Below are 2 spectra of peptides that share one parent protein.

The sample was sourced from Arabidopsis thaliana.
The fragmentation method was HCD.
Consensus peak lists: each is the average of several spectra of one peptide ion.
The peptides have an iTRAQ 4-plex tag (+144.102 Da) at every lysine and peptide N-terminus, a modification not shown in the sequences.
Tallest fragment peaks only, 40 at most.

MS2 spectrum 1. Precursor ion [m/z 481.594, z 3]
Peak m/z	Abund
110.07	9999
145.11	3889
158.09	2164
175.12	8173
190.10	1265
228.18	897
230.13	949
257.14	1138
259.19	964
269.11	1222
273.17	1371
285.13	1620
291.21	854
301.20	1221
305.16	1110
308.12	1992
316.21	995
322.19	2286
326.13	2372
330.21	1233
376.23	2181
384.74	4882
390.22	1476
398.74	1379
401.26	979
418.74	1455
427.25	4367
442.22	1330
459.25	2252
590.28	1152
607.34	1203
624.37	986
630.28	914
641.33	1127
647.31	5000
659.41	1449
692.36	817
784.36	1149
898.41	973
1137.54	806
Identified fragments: 175.12: y1; 322.19: y2; 459.25: y3; 230.13: y3^2+; 647.31: y5; 784.36: y6; 898.41: y7; 273.17: b1; 659.41: b3; 330.21: b3^2+; 398.74: b4^2+; 427.25: b5^2+; 158.09: y1-17; 305.16: y2-17; 442.22: y3-17; 630.28: y5-17; 390.22: b4-17^2+; 418.74: b5-17^2+; 257.14: internal HF-28; 269.11: internal MH; 285.13: internal HF; 326.13: internal HGM; 110.07: imm(H); 145.11: intact tag
Leading candidate: QKNHGMHFR - confident

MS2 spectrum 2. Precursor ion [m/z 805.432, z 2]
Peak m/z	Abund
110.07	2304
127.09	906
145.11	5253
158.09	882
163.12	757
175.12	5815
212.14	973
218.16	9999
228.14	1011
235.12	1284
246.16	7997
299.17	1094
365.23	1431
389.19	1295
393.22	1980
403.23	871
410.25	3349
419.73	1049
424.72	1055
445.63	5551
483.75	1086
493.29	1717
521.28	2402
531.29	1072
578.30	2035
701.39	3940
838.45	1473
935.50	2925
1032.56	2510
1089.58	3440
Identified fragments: 175.12: y1; 403.23: y3; 531.29: y4; 701.39: y6; 838.45: y7; 419.73: y7^2+; 935.50: y8; 1032.56: y9; 1089.58: y10; 246.16: b1; 393.22: b2; 521.28: b3; 578.30: b4; 483.75: b8^2+; 158.09: y1-17; 218.16: a1; 365.23: a2; 493.29: a3; 235.12: internal PH; 299.17: internal GIQ; 389.19: internal GPPH; 110.07: imm(H); 145.11: intact tag
Leading candidate: TFQGPPHGIQVER - confident

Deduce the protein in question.
Ribulose bisphosphate carboxylase large chain (rbcL, O03042).

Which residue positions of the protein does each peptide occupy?
TFQGPPHGIQVER (147-159), QKNHGMHFR (304-312).

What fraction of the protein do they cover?
Coverage: 22 of 479 residues, 5%.